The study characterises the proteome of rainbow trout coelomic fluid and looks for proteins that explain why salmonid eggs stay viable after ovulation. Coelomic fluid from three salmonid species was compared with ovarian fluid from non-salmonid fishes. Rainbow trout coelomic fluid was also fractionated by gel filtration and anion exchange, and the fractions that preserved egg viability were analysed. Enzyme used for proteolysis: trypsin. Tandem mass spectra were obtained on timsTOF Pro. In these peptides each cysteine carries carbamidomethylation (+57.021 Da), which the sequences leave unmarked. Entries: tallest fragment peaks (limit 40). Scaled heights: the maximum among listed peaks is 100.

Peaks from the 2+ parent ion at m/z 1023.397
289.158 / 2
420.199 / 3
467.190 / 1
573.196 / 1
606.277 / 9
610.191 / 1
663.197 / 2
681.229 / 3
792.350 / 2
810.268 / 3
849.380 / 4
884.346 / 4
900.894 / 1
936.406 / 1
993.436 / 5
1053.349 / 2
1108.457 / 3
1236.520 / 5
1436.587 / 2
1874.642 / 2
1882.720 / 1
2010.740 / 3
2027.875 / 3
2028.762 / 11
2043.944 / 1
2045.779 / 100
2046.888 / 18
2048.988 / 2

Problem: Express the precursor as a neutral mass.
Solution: The m/z less the proton mass (1.00728), all multiplied by 2, is 2044.779 Da.

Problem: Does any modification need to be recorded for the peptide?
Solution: Nope.

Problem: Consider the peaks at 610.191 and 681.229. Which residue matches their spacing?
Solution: Gap of 71.038 observed, consistent with residue mass 71.037 for alanine (A).

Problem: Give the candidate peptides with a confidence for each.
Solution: YDGNCAEQDGSGWWMNR
Confidence: 0.99

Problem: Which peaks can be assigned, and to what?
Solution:
* 289.158 = y2 +NR
* 420.199 = y3 +M
* 606.277 = y4 +W
* 792.350 = y5 +W
* 849.380 = y6 +G
* 936.406 = y7 +S
* 993.436 = y8 +G
* 1108.457 = y9 +D
* 1236.520 = y10 +Q
* 1436.587 = y12 +AE
* 884.346 = y15^2 +GNC
* 1882.720 = y16 +D
* 610.191 = b5
* 681.229 = b6 +A
* 810.268 = b7 +E
* 1053.349 = b9 +QD
* 2045.779 = parent

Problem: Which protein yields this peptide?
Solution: Fibrinogen gamma chain (fgg, A0A8D0CT84, Sander lucioperca), residues 343 to 359.

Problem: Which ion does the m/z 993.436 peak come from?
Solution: m/z: 993.436 | Ion: y8 | Description: the last 8 residues (GSGWWMNR), charge 1+

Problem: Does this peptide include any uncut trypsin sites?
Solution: No site was missed.

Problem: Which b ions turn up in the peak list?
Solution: b5, b6, b7 and b9.